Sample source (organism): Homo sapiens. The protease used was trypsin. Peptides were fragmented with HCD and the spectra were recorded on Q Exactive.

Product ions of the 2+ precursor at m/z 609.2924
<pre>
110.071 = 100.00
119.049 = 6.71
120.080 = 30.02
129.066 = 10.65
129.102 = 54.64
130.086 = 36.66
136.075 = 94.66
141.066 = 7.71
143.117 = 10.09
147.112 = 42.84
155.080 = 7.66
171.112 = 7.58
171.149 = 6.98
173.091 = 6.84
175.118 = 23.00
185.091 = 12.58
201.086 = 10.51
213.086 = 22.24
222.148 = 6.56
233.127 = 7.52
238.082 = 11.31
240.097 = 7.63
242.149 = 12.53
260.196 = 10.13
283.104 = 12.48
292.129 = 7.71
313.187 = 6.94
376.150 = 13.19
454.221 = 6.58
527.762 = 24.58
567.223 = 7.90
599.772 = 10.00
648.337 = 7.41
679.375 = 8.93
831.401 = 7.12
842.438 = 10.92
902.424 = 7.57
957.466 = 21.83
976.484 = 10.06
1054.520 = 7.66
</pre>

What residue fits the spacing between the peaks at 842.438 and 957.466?
The observed gap, 115.028, agrees with the residue mass of aspartate (D), 115.027.

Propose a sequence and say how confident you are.
YPDYYQQIK
Match probability: 99%

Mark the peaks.
147.112 is y1 | 260.196 is y2 | 679.375 is y5 | 842.438 is y6 | 957.466 is y7 | 1054.520 is y8 | 527.762 is y8++ | 376.150 is b3 | 129.102 is y1-H2O | 130.086 is y1-NH3 | 233.127 is a2 | 136.075 is imm. Y

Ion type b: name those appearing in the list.
b3.

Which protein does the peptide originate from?
Protein polybromo-1 (PBRM1, Q86U86), residues 417 to 425.